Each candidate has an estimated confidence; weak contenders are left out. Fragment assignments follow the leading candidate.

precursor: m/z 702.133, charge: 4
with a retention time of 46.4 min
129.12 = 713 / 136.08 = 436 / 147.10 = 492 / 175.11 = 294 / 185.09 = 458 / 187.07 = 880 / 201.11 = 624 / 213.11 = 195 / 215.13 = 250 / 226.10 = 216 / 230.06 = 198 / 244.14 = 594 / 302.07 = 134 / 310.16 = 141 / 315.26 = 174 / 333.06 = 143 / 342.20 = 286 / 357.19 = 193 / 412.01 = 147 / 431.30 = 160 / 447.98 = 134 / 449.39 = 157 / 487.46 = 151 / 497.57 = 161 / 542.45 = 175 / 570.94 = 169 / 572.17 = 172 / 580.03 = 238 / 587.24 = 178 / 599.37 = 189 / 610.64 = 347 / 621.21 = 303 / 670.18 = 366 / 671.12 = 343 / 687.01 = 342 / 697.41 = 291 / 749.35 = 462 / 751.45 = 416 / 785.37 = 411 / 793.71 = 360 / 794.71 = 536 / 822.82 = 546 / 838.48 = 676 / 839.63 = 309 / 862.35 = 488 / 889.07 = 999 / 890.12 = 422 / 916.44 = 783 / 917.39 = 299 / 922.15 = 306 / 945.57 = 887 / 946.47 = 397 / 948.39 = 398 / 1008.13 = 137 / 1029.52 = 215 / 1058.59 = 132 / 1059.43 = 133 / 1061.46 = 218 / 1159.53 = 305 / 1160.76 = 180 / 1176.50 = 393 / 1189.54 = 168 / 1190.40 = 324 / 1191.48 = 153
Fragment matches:
147.10 → y1
244.14 → y2
357.19 → y3
542.45 → y5
1058.59 → y11
1159.53 → y12
751.45 → y16^2
794.71 → y17^2
838.48 → y18^2
889.07 → y19^2
945.57 → y20^2
1061.46 → y22^2
785.37 → b9
916.44 → b10
1029.52 → b11
129.12 → y1-H2O
342.20 → a4
1189.54 → a13
226.10 → b2 or y2-H2O
917.39 → b10 M+1
Proposed peptide: KPSGVGASTMITSSGATITSGSATLGKIPK (prob. 0.99)
PTMs: none
Molecular formula: C119H209N33O42S
Theoretical neutral mass: 2804.4954 Da
Bond coverage: 13 of 29
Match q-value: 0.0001
From protein: Neuron navigator 3 (Nav3, Q80TN7)
Neutral mass: 2804.503 Da
Order not shown by the fragments: K1-S8, G15-I18, S20-L25, G26-K27

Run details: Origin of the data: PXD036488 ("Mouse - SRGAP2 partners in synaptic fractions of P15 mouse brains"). In terms of species, the sample is from Mus musculus. Recorded for this sample: strain: Swiss; material: brain synaptic membrane fraction; time: postnatal day 15; extract: co-immunoprecipitation, on-bead tryptic digest. The digest was prepared with trypsin. Run on Orbitrap Fusion, fragmented with HCD. Low-resolution MS/MS; allow 0.5 m/z on fragment masses.